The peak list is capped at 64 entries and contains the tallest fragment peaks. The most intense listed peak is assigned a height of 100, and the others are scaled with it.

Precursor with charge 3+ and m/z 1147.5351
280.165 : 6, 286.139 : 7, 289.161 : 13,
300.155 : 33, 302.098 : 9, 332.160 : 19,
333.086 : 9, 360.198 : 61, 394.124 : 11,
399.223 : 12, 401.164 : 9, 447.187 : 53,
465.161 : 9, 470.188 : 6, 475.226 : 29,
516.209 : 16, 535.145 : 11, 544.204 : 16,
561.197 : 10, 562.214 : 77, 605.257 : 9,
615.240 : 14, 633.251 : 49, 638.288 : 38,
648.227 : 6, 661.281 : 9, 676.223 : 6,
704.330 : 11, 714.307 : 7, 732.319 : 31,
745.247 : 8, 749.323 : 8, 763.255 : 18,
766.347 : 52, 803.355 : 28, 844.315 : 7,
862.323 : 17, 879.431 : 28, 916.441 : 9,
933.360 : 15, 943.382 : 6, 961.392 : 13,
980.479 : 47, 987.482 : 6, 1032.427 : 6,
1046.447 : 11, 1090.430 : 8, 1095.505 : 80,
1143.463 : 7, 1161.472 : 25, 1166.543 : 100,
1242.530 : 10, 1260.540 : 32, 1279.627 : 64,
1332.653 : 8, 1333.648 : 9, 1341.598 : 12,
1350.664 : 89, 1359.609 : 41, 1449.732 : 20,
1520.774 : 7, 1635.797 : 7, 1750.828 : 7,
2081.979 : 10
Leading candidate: AVEVSDC(+57.02)GDLDVVPAYDDAVALADTIQYDANR
Estimated probability: 99%
Alternatives: nothing close
Modifications: carbamidomethylation on C7
Chemical formula: C146H226N38O56S
Calculated monoisotopic mass: 3439.5726 Da
Matched intensity: 80%
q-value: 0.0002
Neutral mass: 3439.583 Da
Residues the ladder does not order: A1-E3, S5-D9, P14-Y16, N31-R32
Interpreted peaks: 286.14 [int(GDL)], 289.16 [y_2], 300.16 [b_3], 302.10 [int(DDA)], 332.16 [int(PAY)], 333.09 [int(DC(+57.02)G)], 360.20 [y_3], 394.12 [int(YDD)], 399.22 [b_4], 401.16 [int(GDLD)], 447.19 [int(PAYD)], 465.16 [int(AYDD)], 475.23 [y_4], 562.21 [int(PAYDD)], 633.25 [int(PAYDDA)], 638.29 [y_5], 749.32 [y_6-NH3], 766.35 [y_6], 879.43 [y_7], 933.36 [b_9], 980.48 [y_8], 1046.45 [b_10], 1095.51 [y_9], 1143.46 [b_11-H2O], 1161.47 [b_11], 1166.54 [y_10], 1242.53 [b_12-H2O], 1260.54 [b_12], 1279.63 [y_11], 1332.65 [y_12-H2O], 1333.65 [y_12-NH3], 1341.60 [b_13-H2O], 1350.66 [y_12], 1359.61 [b_13], 1449.73 [y_13], 1520.77 [y_14], 1635.80 [y_15], 1750.83 [y_16], 2081.98 [y_19]

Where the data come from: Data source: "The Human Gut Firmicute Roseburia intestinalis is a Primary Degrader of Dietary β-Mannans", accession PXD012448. Species of origin: Roseburia intestinalis L1-82. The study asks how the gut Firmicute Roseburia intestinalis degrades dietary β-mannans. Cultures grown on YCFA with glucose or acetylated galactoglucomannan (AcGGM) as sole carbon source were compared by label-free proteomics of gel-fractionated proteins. Sample conditions: strain: L1-82; genome: PRJNA30005; medium: YCFA with 0.5% acetylated galactoglucomannan; time: mid-exponential phase. The protease used was trypsin. Acquisition: HCD on Q Exactive.